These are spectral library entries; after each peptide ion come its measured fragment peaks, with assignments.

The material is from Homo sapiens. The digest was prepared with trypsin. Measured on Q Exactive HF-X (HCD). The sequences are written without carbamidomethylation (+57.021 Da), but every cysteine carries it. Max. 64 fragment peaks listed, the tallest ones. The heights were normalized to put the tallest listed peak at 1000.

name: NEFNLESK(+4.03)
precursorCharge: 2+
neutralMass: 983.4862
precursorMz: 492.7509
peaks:
{395.205, 1000}
{652.343, 795}
{237.135, 603}
{444.739, 303}
{220.108, 288}
{394.701, 282}
{741.409, 240} y6
{269.108, 236}
{651.337, 218}
{444.187, 203}
{521.303, 198}
{238.170, 179} y2
{209.140, 174}
{216.098, 173} a2
{594.340, 132} y5
{244.093, 117} b2
{401.165, 113}
{880.434, 100}
{252.186, 98}
{502.213, 94}
{368.174, 91}
{349.202, 88} y3-H2O
{789.404, 87}
{226.083, 86} b2-H2O
{262.120, 76}
{438.265, 75}
{451.212, 71}
{393.694, 69}
{404.210, 69}
{480.297, 65} y4
{367.213, 63} y3
{373.160, 60}
{443.683, 58}
{386.201, 56}
{549.292, 53}
{609.295, 50}
{357.108, 50}
{634.335, 50}
{639.272, 50}
{649.325, 49}
{352.146, 45}
{637.291, 42}
{577.317, 41} y5-NH3
{435.736, 40}
{520.298, 39}
{591.278, 37}
{750.319, 37}
{334.133, 34}
{720.326, 34}
{738.341, 34}
{220.159, 33} y2-H2O
{621.267, 33}
{391.161, 32} b3
{453.747, 32}
{228.135, 31}
{643.408, 30}
{287.104, 30}
{435.248, 30}
{375.202, 29}
{765.436, 29}
{538.223, 29}
{270.124, 28}
{670.358, 28}
{673.330, 27}
Estimated confidence: confident, 99%